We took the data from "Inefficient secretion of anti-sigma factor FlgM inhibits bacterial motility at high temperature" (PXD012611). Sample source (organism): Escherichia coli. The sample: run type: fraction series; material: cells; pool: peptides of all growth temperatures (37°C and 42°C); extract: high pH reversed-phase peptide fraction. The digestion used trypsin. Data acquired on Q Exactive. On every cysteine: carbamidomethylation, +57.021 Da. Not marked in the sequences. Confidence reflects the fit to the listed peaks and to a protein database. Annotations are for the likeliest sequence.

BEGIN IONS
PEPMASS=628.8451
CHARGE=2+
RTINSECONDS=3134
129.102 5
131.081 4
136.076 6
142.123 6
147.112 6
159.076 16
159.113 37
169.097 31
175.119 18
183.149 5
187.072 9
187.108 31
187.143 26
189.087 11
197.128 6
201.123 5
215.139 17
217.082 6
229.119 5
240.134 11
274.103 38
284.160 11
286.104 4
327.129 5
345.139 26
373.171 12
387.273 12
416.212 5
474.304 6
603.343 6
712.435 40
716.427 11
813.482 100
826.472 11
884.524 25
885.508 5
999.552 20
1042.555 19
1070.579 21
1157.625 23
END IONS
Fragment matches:
  131.081 SA-CO internal
  159.076 SA internal
  159.113 a2
  169.097 b2-H2O
  175.119 y1
  187.072 AD internal
  187.108 b2
  240.134 b3-H2O
  274.103 SAD internal
  345.139 SADA internal
  373.171 b4
  474.304 y4
  603.343 y5
  716.427 y6
  813.482 y7
  884.524 y8
  999.552 y9
  1070.579 y10
  1157.625 y11
ID: VSADAPLELVSR
Confidence: 99%
PTMs: none
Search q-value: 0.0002
Precursor neutral mass: 1255.676 Da
Residues whose order the peaks leave open: L9-S11